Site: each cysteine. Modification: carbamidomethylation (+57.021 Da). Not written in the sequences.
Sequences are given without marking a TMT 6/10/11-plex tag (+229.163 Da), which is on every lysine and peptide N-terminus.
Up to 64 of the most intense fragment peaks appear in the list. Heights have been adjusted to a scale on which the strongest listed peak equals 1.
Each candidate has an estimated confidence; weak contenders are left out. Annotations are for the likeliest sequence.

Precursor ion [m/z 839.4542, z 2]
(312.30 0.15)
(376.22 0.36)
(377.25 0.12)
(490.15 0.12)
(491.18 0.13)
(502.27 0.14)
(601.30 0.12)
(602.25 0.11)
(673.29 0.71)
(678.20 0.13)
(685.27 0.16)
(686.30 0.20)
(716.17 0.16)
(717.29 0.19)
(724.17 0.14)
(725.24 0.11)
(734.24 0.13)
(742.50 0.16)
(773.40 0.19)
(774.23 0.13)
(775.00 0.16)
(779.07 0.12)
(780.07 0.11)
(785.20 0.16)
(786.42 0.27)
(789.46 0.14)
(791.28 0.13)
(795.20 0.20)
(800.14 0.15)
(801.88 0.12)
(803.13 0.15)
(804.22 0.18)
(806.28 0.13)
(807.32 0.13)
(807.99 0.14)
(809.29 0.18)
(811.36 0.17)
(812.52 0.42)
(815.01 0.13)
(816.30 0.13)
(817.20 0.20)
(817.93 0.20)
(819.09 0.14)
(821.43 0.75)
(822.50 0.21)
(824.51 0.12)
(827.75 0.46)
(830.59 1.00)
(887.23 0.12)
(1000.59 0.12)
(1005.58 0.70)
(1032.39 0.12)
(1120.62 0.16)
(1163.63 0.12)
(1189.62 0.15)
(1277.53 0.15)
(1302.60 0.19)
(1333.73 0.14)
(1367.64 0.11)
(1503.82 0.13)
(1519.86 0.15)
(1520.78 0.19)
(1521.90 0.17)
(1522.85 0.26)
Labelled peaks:
678.20	y5
791.28	y6 +L
1005.58	y8 +LT
1120.62	y9 +D
673.29	b4
786.42	b5 +L
1000.59	b7 +TL
1163.63	b8 +Y
1277.53	b9 +N
1503.82	b11 +PE
773.40	y6-H2O
830.59	precursor-H2O++
Assignment: SLQDLTLYNPER
Confidence in the match: 99%
Close rivals: n/a
Chemical formula: C71[13C]4H121N18[15N]O24
Theoretical neutral mass: 1676.8936 Da
Cleavages seen: 8 of 11
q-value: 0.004
From protein: Insulin-like growth factor 2 mRNA-binding protein 1 (IGF2BP1, Q9NZI8)
Taxon: Homo sapiens
Neutral mass: 1676.894 Da
Order taken from the database: S1-Q3, P10-E11

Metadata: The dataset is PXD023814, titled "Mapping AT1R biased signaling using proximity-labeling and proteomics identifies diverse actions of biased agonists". Sample origin: Homo sapiens. The sample: material: cells (streptavidin-enriched proximity-labeled proteins); genotype: doxycycline-inducible AT1R-APEX overexpression; extract: biotin-streptavidin enrichment; method: TMT multiplexed labeling, Orbitrap. Peptides were produced with trypsin as the protease. Peptides were fragmented with CID. Expect fragment mass errors of up to 0.5 m/z.